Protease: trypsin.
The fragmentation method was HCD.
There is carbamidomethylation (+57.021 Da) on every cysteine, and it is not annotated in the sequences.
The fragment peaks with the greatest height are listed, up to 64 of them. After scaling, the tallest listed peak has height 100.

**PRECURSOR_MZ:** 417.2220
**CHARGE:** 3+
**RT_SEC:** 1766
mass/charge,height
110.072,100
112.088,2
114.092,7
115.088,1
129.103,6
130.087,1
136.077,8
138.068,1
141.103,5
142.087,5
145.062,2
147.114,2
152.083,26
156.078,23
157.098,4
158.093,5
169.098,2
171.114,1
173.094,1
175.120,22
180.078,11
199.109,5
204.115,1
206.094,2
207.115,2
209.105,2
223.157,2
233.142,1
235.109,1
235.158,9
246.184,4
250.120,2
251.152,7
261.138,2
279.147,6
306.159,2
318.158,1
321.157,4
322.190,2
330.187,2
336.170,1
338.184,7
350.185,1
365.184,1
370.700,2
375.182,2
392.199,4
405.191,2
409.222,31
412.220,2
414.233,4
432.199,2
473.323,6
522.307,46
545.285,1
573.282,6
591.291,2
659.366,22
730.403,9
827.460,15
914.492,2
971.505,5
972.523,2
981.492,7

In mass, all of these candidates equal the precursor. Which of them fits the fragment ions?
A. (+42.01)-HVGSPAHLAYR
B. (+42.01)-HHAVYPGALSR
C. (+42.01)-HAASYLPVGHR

Selected: A, (+42.01)-HVGSPAHLAYR. The b and y ions that match come to 15 for A, 2 for B and 2 for C.

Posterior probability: 99%
Annotation: 175.120 (y1); 338.184 (y2); 409.222 (y3); 522.307 (y4); 659.366 (y5); 330.187 (y5(2+)); 730.403 (y6); 827.460 (y7); 414.233 (y7(2+)); 914.492 (y8); 971.505 (y9); 180.078 (b1); 279.147 (b2); 336.170 (b3); 591.291 (b6); 158.093 (y1-17); 321.157 (y2-17); 392.199 (y3-17); 261.138 (b2-18); 318.158 (b3-18); 405.191 (b4-18); 573.282 (b6-18); 412.220 (b8-18(2+)); 152.083 (a1); 251.152 (a2); 129.103 (internal-VG-28); 141.103 (internal-PA-28); 145.062 (internal-GS); 157.098 (internal-VG); 169.098 (internal-PA); 207.115 (internal-AY-28); 209.105 (internal-AH); 235.109 (internal-AY); 306.159 (internal-PAH); 322.190 (internal-AHL); 110.072 (imm H); 112.088 (imm R-17); 136.077 (imm Y)